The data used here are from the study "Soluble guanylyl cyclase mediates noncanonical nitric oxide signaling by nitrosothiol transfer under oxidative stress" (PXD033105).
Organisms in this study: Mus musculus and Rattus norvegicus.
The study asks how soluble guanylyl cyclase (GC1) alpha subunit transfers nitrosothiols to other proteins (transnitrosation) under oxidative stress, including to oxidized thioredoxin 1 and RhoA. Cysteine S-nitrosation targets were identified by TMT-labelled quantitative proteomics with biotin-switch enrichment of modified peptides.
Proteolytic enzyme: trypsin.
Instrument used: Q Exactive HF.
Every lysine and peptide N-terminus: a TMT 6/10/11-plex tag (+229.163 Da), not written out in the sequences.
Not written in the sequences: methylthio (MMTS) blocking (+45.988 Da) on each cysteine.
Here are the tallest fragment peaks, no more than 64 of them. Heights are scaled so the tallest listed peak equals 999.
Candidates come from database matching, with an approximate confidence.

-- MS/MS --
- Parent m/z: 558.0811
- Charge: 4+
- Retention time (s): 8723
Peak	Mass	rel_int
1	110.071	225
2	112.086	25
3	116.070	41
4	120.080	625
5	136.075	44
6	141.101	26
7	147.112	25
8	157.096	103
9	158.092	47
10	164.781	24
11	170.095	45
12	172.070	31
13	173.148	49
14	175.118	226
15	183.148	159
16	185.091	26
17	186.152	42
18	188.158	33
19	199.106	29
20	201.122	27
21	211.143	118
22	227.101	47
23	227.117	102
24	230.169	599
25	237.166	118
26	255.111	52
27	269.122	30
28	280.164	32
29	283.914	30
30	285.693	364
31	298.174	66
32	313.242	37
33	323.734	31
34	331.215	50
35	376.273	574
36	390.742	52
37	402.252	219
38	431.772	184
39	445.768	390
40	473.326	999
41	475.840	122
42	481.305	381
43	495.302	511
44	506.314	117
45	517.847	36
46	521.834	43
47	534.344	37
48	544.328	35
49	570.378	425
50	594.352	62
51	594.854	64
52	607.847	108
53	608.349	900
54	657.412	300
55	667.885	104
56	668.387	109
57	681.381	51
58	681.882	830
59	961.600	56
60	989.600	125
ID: SKESVPEFPLSPPK - 99%
PTMs: only the fixed ones
Share of listed intensity explained: 74%
Observed mass: 2228.295 Da
Order not shown by the fragments: S1-E3, P6-E7, P9-L10
Peak labels: y1 = 376.27 | y2 = 473.33 | y2++ = 237.17 | y3 = 570.38 | y3++ = 285.69 | y4 = 657.41 | b3++ = 402.25 | b4++ = 445.77 | b5 = 989.60 | b5++ = 495.30 | b7++ = 608.35 | b8++ = 681.88 | a5 = 961.60 | int. SP-CO = 157.10 | int. PL-CO = 183.15 | int. SP = 185.09 | int. PE-CO = 199.11 | int. LS = 201.12 | int. PL = 211.14 | int. PE = 227.10 | int. PLS-H2O = 280.16 | int. PLS = 298.17 | imm F = 120.08 | intact tag = 230.17